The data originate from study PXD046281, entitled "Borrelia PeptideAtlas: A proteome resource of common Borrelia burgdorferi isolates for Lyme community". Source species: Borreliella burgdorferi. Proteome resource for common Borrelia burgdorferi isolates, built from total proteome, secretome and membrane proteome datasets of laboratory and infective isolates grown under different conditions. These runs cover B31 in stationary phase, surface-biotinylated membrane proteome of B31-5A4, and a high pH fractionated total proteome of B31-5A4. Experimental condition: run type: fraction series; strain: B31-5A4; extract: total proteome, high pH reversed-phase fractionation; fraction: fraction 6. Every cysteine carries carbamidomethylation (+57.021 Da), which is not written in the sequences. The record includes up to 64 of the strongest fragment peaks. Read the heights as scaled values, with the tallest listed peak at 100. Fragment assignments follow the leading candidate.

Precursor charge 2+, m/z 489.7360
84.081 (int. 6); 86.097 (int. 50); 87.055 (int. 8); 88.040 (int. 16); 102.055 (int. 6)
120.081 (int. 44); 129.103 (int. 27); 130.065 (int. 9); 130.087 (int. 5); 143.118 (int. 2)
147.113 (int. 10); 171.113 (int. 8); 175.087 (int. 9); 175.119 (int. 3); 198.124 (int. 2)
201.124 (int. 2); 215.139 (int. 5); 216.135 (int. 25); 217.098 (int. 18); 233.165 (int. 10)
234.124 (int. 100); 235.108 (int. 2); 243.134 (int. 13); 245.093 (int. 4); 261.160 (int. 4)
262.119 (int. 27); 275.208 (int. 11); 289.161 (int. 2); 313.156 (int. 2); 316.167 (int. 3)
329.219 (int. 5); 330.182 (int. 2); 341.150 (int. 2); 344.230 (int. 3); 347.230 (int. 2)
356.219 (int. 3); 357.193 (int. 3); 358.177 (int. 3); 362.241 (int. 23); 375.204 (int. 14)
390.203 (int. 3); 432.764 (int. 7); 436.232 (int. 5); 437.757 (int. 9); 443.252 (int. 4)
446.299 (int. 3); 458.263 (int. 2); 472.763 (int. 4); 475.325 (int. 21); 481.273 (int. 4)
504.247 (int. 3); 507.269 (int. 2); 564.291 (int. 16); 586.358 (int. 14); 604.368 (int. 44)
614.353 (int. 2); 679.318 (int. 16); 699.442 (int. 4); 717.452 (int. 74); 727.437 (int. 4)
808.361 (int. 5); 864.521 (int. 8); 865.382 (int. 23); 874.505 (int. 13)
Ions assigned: {"immonium L/I": 86.097, "immonium F": 120.081, "y8": 865.382, "y6": 679.318, "y5": 564.291, "b2": 171.113, "immonium N": 87.055, "immonium E": 102.055, "y7": 808.361, "y3": 436.232, "y1": 175.119, "y4": 507.269, "y2": 289.161, "a2": 143.118}
Best hit: IGEN(+0.98)GAFNR
How sure: 99%
Other contenders: none found
Mods: deamidation on N4
Monoisotopic mass: 977.4567 Da
Share of listed intensity explained: 24%
Bonds covered: 8 of 8
Neutral mass: 977.457 Da
Residues the ladder does not order: none